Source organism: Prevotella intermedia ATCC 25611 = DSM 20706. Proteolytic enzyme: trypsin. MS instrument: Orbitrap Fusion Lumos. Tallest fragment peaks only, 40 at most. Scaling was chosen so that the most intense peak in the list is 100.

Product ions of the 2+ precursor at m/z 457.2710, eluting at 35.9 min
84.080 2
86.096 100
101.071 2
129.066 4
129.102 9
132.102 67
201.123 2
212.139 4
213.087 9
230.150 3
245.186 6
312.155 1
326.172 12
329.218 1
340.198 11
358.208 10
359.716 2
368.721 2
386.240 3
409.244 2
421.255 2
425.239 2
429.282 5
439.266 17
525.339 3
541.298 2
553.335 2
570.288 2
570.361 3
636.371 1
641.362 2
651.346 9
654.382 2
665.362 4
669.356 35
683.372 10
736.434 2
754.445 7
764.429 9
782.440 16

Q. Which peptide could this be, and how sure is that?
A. AGTKVPDII (99%)

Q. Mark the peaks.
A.
86.096	immonium L/I
132.102	y1
669.356	b7
439.266	b5-H2O
782.440	b8
326.172	PDI internal
340.198	b4-H2O
358.208	b4
651.346	b7-H2O
764.429	b8-H2O
213.087	PD internal
754.445	a8
245.186	y2
212.139	TK-H2O internal
129.066	b2
230.150	TK internal
386.240	GTKV internal
425.239	VPDI internal
84.080	immonium K-NH3
641.362	a7
101.071	a2
329.218	TKV internal
312.155	VPD internal

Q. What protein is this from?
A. Peptidyl-prolyl cis-trans isomerase (PIOMA14_I_1814, A0A0S3ULE8), residues 222 to 230; number of other genes with the same peptide: 5.

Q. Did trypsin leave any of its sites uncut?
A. Total missed: 1 (after K4).